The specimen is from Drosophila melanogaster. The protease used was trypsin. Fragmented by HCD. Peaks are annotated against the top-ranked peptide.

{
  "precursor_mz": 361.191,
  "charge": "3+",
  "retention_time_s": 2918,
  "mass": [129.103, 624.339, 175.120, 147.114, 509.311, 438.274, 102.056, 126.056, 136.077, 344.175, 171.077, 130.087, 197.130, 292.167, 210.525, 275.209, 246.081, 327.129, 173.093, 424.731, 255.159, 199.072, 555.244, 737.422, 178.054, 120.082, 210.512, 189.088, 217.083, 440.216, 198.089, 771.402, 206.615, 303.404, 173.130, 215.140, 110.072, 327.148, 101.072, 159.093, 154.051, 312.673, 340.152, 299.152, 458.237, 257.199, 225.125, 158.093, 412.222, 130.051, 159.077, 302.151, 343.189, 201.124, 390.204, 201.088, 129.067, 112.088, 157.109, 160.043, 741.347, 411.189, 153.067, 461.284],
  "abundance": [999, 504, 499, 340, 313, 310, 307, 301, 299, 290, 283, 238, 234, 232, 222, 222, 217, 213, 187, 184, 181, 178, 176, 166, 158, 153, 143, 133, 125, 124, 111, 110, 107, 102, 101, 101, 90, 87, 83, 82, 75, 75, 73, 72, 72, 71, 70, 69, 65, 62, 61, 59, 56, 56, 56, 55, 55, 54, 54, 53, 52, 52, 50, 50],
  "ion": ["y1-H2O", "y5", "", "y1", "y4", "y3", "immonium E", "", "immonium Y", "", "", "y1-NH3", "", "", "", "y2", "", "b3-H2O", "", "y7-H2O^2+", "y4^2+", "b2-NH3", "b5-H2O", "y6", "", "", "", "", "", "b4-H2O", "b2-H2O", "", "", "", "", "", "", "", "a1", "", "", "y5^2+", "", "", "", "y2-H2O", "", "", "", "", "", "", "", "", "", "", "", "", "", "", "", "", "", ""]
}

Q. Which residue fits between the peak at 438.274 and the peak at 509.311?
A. The two peaks differ by 71.037; this matches alanine (A), residue mass 71.037.

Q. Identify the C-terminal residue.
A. Lysine (K)

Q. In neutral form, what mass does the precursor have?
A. The m/z less the proton mass (1.00728), all multiplied by 3, is 1080.551 Da.

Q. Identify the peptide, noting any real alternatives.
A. QSEIDAYKK 0.99

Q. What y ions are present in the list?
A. y1, y2, y3, y4, y5 and y6.

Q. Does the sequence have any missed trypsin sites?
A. After K8; 1 in total.